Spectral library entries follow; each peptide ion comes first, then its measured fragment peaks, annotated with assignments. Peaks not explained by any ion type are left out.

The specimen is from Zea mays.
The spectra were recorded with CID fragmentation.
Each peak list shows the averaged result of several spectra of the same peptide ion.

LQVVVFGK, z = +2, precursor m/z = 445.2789
199.141 35 VV internal
204.131 61 y(2)
225.120 26 b(2)-NH3
228.130 20 QV internal
242.145 138 b(2)
247.138 16 VF internal
298.205 98 VVV internal
304.160 27 VFG internal
324.187 12 b(3)-NH3
327.197 53 QVV internal
333.186 20 y(3)-H2O
341.212 67 b(3)
346.204 21 VVF internal
351.196 541 y(3)
403.227 29 VVFG internal
426.263 57 QVVV internal
440.280 23 b(4)
450.263 421 y(4)
549.331 454 y(5)
648.397 999 y(6)
759.429 419 y(7)-NH3
776.455 329 y(7)
Chance of being right: 99%

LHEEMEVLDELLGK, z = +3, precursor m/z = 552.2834
317.212 156 y(3)
380.188 140 b(3)
481.227 74 a(4)
509.229 234 b(4)
559.333 196 y(5)
612.274 56 a(5)
640.265 233 b(5)
674.359 707 y(6)
741.316 89 a(6)
769.307 999 b(6)
787.443 538 y(7)
868.375 476 b(7)
886.516 82 y(8)
1096.486 54 b(9)
Chance of being right: 99%

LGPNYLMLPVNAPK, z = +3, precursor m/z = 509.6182
311.168 158 PVN internal
315.194 55 y(3)
375.155 125 PNY internal
429.237 159 y(4)
432.182 111 GPNY internal
517.271 154 a(5)
528.237 102 b(5)-NH3
528.308 108 y(5)
545.267 127 b(5)
625.357 999 y(6)
630.348 103 y(11)^2+
640.339 47 b(6)-H2O
641.323 135 b(6)-NH3
658.346 399 b(6)
738.435 229 y(7)
761.390 143 a(7)
772.357 83 b(7)-NH3
789.386 224 b(7)
869.479 103 y(8)
Chance of being right: 99%

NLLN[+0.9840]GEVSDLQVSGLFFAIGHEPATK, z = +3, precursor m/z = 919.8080
228.130 373 b(2)
341.212 776 b(3)
416.243 345 y(4)
513.257 126 b(5)
545.284 193 y(5)
609.307 177 y(11)^2+
642.299 399 b(6)
739.362 574 y(7)
844.087 891 y(24)^3+
852.445 274 y(8)
907.979 234 y(17)^2+
914.125 212 precursor-NH3^3+
923.484 199 y(9)
943.420 199 b(9)
965.492 176 y(18)^2+
1009.011 731 y(19)^2+
1056.510 115 b(10)
1058.543 346 y(20)^2+
1059.045 519 y(20)^2+ isotope
1070.548 254 y(10)
1123.063 206 y(21)^2+
1151.575 265 y(22)^2+
1209.088 999 y(23)^2+
1217.616 168 y(11)
1265.626 472 y(24)^2+
Chance of being right: 99%